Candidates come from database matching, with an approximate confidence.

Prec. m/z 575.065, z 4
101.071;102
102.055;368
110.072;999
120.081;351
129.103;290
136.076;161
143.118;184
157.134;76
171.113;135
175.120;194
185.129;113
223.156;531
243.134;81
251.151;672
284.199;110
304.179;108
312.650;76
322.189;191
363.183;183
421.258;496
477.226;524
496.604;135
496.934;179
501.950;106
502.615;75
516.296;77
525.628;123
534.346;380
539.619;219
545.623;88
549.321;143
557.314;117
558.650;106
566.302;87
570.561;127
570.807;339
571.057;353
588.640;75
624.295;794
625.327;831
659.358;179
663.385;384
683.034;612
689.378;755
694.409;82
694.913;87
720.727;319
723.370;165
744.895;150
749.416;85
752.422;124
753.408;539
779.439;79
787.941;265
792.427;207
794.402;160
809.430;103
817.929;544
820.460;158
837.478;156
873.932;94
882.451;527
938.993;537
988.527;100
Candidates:
  HLAVLEEQKGRLEAVFNGMR (confidence 0.99)
Modified residues: none | Molecular formula: C100H165N31O29S | Monoisotopic mass: 2296.2110 Da | Intensity explained: 88% | Taxon: Nitratidesulfovibrio vulgaris | Observed mass: 2296.231 Da | Order not shown by the fragments: G10-E13, G18-M19
Ions assigned: y1 at 175.120 | y3 at 363.183 | y4 at 477.226 | y5 at 624.295 | y5^2 at 312.650 | y6 at 723.370 | y7 at 794.402 | y11^2 at 625.327 | y12^2 at 689.378 | y13^2 at 753.408 | y14^2 at 817.929 | y14^3 at 545.623 | y15^2 at 882.451 | y15^3 at 588.640 | y16^2 at 938.993 | y17^2 at 988.527 | y17^3 at 659.358 | y18^3 at 683.034 | y19^3 at 720.727 | b2 at 251.151 | b3 at 322.189 | b4 at 421.258 | b5 at 534.346 | b6 at 663.385 | b7 at 792.427 | b13^2 at 752.422 | b13^3 at 501.950 | b14^2 at 787.941 | b14^3 at 525.628 | b15^2 at 837.478 | b15^3 at 558.650 | y13-NH3^2 at 744.895 | y15-NH3^2 at 873.932 | b3-H2O at 304.179 | a2 at 223.156 | prec-H2O^4 at 570.561 | prec-NH3^4 at 570.807 | int(AV-CO) at 143.118 | int(LA-CO) at 157.134 | int(AV) at 171.113 | int(LA) at 185.129 | int(LE) at 243.134 | int(LAV) at 284.199 | immonium Q at 101.071 | immonium E at 102.055 | immonium H at 110.072 | immonium F at 120.081 | prec-NH3^4 13C at 571.057

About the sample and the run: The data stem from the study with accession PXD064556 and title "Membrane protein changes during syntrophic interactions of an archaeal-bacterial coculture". Species in the dataset: Nitratidesulfovibrio vulgaris str. Hildenborough and Methanococcus maripaludis S2. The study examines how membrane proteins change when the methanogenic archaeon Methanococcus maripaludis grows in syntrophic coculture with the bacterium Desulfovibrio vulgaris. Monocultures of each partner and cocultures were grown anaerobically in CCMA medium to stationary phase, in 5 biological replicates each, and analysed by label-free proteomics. Sample details: material: whole cells; medium: CCMA medium, anaerobic, 37 °C; time: stationary phase. The protein sample was treated with trypsin for digestion. The spectra come from Orbitrap Exploris 480, and fragmentation was by HCD.